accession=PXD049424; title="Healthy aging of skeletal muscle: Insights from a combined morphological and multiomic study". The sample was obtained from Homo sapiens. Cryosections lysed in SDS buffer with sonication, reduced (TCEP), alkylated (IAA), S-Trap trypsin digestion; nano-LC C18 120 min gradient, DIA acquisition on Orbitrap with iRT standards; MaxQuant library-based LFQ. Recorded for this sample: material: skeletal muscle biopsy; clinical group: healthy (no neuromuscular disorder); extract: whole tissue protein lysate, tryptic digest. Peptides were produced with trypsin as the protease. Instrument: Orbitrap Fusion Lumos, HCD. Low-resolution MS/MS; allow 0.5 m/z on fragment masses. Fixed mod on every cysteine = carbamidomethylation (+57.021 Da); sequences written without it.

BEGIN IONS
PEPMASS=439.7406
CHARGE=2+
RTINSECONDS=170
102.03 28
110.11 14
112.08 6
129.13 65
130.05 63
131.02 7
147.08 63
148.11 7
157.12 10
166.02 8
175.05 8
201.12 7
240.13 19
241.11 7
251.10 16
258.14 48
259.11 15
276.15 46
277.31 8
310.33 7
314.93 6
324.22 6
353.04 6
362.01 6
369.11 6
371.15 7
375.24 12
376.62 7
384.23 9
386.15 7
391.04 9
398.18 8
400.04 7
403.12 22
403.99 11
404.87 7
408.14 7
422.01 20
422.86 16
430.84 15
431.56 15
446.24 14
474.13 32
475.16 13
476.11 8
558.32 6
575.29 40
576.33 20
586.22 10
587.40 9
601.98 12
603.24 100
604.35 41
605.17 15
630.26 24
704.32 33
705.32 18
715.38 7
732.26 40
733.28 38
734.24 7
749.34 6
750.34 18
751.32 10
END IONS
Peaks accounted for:
129.13	a1 or y1-H2O
147.08	y1
276.15	a2 or y2
375.24	a3
386.15	b3-NH3
403.12	b3
430.84	prec-H2O^2
446.24	a4
474.13	b4
475.16	b4+i
575.29	y5
576.33	y5+i
586.22	b5-NH3
603.24	b5
604.35	b5+i
715.38	b6-NH3
732.26	b6
Top candidate: RFVAEEK, very likely, 90%; or KM(ox)AQKEK, long shot, 5%
Mods: none | Chemical formula: C39H63N11O12 | Matched intensity: 46% | Cleavages seen: 5 of 6 | Residues whose order the peaks leave open: R1-F2